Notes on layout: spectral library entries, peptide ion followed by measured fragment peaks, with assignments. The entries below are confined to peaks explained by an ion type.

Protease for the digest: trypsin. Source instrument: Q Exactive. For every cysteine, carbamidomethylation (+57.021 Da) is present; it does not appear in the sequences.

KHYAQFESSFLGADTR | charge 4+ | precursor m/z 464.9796
-----
101.072 Th, 8.1 imm(Q);
102.055 Th, 5.6 imm(E);
110.072 Th, 4.0 imm(H);
112.087 Th, 2.0 imm(R-NH3);
120.081 Th, 100.0 imm(F);
129.066 Th, 4.3 internal GA;
136.076 Th, 4.5 imm(Y);
158.093 Th, 5.5 y1-NH3;
175.119 Th, 11.7 y1;
235.108 Th, 3.0 internal YA;
249.122 Th, 2.9 internal FE-CO;
259.142 Th, 4.5 y2-NH3;
266.163 Th, 2.0 b2;
276.167 Th, 58.3 y2;
277.120 Th, 3.8 internal FE;
391.194 Th, 8.3 y3;
462.231 Th, 3.1 y4;
519.253 Th, 38.4 y5;
628.320 Th, 4.4 b5;
632.336 Th, 4.8 y6;
775.390 Th, 5.1 b6;
904.428 Th, 4.9 b7;
1060.495 Th, 3.8 b9-H2O;
1078.493 Th, 2.4 b9
-----
Confidence: 99%

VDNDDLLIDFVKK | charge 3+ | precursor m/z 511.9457
-----
120.081 Th, 50.0 imm(F);
129.103 Th, 100.0 y1-H2O;
130.087 Th, 12.9 y1-NH3;
147.113 Th, 19.0 y1;
187.108 Th, 19.1 a2;
215.103 Th, 13.3 b2;
257.198 Th, 12.8 y2-H2O;
275.208 Th, 54.8 y2;
342.203 Th, 21.6 internal DLL;
344.147 Th, 11.6 internal DDL;
345.105 Th, 41.5 internal DND;
374.278 Th, 14.6 y3;
376.188 Th, 36.3 internal IDF;
460.132 Th, 30.5 internal DNDD;
475.258 Th, 8.3 internal IDFV;
521.345 Th, 31.4 y4;
559.198 Th, 9.3 b5;
636.375 Th, 53.0 y5;
749.456 Th, 42.3 y6;
862.539 Th, 33.5 y7
-----
Confidence: 99%